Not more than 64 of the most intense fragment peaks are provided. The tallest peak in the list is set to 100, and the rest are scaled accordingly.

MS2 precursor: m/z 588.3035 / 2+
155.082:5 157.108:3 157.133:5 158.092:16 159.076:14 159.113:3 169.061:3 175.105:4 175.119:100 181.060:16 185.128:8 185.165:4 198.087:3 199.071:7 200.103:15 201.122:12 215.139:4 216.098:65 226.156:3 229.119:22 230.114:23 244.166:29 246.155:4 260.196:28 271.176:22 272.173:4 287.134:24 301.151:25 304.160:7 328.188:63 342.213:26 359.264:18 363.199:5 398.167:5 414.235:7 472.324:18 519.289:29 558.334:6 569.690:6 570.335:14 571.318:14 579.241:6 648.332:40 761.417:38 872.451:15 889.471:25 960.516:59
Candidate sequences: {"SQAQIEGVTSR": "near certain, 99%"}
Mods: none
Molecular formula: C47H82N16O19
Explained intensity: 53%
Backbone bonds with an ion: 7 of 10
Source protein: Uncharacterized protein (SPO3325, Q5LN87)
Precursor neutral mass: 1174.592 Da
Termini: one end was not made by the enzyme
Order not fixed by the main ion series: S1-Q2, G7-V8, T9-S10
Annotated peaks:
155.082 5 ?
157.108 3 y1-H2O
157.133 5 ?
158.092 16 y1-NH3
159.076 14 ?
159.113 3 ?
169.061 3 ?
175.105 4 ?
175.119 100 y1
181.060 16 ?
185.128 8 ?
185.165 4 ?
198.087 3 b2-H2O
199.071 7 b2-NH3
200.103 15 int QA
201.122 12 int VT
215.139 4 ?
216.098 65 b2
226.156 3 ?
229.119 22 ?
230.114 23 ?
244.166 29 ?
246.155 4 ?
260.196 28 ?
271.176 22 ?
272.173 4 ?
287.134 24 b3
301.151 25 ?
304.160 7 ?
328.188 63 ?
342.213 26 ?
359.264 18 ?
363.199 5 y3
398.167 5 b4-NH3
414.235 7 ?
472.324 18 ?
519.289 29 y5
558.334 6 ?
569.690 6 ?
570.335 14 ?
571.318 14 ?
579.241 6 ?
648.332 40 y6
761.417 38 y7
872.451 15 y8-NH3
889.471 25 y8
960.516 59 y9

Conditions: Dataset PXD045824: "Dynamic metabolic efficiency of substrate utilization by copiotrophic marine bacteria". Species listed for the study: Alteromonas macleodii and Ruegeria pomeroyi DSS-3. Experimental condition: strain: DSS-3; material: cells; medium: acetate. Digestion: trypsin. The instrument in this experiment was Orbitrap Fusion.